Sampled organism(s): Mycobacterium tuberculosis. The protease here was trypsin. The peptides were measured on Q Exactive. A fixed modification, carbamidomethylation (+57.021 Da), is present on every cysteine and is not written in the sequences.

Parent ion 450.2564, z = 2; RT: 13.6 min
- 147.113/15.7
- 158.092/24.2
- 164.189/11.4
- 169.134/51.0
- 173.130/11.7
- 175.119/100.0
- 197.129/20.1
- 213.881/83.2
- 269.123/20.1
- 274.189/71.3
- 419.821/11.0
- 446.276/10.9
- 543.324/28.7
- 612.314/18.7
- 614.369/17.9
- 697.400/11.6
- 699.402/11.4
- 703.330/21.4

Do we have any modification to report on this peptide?
No modification to report.

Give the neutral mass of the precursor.
898.498 Da, which is the difference m/z − 1.00728 multiplied by 2.

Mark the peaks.
y1 at 175.119; y4 at 446.276; y5 at 543.324; y6 at 614.369; b6 at 612.314; y1-NH3 at 158.092; b2-NH3 at 269.123

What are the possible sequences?
ERAPSALR [0.99]

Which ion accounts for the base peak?
For m/z 175.119, the assignment is y1: the last residue (R), charge 1+.

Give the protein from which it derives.
Protein translocase subunit SecA 1 (secA1, P9WGP5), residues 875 to 882.

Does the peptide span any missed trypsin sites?
1 missed: after R2.